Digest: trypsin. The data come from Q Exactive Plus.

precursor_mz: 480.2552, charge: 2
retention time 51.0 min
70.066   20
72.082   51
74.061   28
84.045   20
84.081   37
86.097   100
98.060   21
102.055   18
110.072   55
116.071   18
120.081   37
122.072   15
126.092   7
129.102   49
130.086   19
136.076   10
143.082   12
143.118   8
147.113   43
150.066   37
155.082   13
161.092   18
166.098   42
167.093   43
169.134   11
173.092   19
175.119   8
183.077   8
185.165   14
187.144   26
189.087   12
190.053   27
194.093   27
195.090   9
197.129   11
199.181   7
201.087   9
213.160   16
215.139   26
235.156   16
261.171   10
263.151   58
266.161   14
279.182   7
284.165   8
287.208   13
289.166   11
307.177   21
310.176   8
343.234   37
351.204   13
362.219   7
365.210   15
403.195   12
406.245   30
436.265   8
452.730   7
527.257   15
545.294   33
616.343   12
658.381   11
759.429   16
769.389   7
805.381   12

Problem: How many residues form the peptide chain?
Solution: A total of 9 residues.

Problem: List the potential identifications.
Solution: EATLSDPVK 99%

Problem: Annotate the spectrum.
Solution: 147.113 y1; 343.234 y3; 545.294 y5; 658.381 y6; 759.429 y7; 201.087 b2; 129.102 y1-H2O; 130.086 y1-NH3; 183.077 b2-H2O; 102.055 a1; 173.092 a2; 70.066 immonium P; 72.082 immonium V; 74.061 immonium T; 84.045 immonium E-H2O; 84.081 immonium K-NH3; 86.097 immonium L/I

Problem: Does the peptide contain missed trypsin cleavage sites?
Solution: No site was missed.

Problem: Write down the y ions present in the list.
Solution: y1, y3, y5, y6 and y7.

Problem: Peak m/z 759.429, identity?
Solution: m/z 759.429 is assigned as y7, that is, the last 7 residues (TLSDPVK), charge 1+.